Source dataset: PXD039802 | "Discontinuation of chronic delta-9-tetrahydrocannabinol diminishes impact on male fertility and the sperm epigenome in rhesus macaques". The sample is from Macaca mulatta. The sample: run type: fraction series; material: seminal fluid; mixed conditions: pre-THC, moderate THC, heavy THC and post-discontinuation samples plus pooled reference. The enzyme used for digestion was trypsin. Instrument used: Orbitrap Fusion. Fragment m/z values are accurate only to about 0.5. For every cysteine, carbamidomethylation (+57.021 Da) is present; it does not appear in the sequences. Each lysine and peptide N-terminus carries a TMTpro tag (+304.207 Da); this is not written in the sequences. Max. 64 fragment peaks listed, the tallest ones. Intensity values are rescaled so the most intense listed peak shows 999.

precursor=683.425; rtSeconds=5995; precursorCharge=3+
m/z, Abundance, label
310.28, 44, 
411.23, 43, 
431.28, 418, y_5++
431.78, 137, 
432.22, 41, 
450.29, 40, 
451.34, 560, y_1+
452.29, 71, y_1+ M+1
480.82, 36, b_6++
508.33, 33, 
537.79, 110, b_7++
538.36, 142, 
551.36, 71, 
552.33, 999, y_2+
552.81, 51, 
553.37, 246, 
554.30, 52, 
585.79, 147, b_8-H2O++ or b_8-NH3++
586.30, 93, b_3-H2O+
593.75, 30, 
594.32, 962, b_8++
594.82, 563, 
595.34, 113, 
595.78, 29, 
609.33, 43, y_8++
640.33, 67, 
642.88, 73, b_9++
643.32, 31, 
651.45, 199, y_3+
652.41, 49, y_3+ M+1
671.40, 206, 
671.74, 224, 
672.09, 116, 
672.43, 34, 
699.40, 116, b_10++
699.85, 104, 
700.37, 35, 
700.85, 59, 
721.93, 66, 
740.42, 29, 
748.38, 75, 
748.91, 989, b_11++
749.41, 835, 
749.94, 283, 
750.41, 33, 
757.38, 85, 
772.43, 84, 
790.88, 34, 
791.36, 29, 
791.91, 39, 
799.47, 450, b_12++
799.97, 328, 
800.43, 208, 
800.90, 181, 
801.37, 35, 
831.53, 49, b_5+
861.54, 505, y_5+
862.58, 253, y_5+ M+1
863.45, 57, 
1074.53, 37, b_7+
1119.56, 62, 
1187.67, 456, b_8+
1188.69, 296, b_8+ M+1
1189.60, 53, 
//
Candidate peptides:
1. VLSNIENLPLVTK (99%)
PTMs: only the fixed ones | Formula: C81[13C]14H164N18[15N]4O26 | Share of listed intensity explained: 58% | Bonds covered: 8 of 12 | Source protein: Secreted Ly-6/uPAR domain-containing protein 2 (SLURP2, P0DP61) | Location: 54-66 | Measured neutral mass: 2047.253 Da | Stretches of unproven order: V1-I5